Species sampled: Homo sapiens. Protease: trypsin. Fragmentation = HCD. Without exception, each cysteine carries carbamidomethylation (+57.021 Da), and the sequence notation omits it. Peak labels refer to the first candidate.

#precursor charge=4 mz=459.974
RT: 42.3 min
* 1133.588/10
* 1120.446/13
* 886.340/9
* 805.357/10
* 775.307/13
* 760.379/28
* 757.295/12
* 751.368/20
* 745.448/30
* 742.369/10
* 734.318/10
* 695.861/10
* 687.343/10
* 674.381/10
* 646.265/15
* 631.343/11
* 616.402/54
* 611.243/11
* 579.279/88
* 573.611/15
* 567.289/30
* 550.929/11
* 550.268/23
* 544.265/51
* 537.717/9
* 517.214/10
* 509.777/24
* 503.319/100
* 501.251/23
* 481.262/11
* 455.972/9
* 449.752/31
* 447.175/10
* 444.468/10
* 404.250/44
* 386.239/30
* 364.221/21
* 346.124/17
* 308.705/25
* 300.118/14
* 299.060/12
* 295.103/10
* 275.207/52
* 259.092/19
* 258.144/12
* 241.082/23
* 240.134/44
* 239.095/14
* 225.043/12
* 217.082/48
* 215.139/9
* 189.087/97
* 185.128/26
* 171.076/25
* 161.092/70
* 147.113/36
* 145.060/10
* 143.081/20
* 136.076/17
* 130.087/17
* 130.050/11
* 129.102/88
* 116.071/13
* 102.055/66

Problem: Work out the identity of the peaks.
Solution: 503.32 (y4) | 189.09 (b2) | 579.28 (y15^3+) | 129.10 (y1-H2O) | 161.09 (a2) | 102.06 (immonium E) | 616.40 (y5) | 275.21 (y2) | 217.08 (int SE) | 240.13 (int EK-H2O) | 404.25 (y3) | 147.11 (y1) | 386.24 (y3-H2O) | 567.29 (y10^2+) | 745.45 (y6) | 760.38 (y13^2+) | 308.71 (y5^2+) | 171.08 (b2-H2O) | 509.78 (y9^2+) | 550.27 (y14^3+) | 241.08 (int EE-H2O) | 364.22 (y6-H2O^2+) | 751.37 (y13-H2O^2+) | 259.09 (int EE) | 346.12 (int SEE) | 130.09 (y1-NH3) | 300.12 (b3-H2O) | 258.14 (int EK) | 481.26 (y8^2+) | 611.24 (b11^2+) | 145.06 (int GS) | 695.86 (y12^2+) | 687.34 (y12-NH3^2+) | 447.18 (b4) | 537.72 (b10-H2O^2+)

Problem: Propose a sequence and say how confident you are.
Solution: TSEEEKN[Deamidated]GSEELVEKK (0.99)

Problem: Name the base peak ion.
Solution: m/z 503.319 is identified as y4, representing the last 4 residues (VEKK), charge 1+.

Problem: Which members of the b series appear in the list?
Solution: b2, b4 and b11.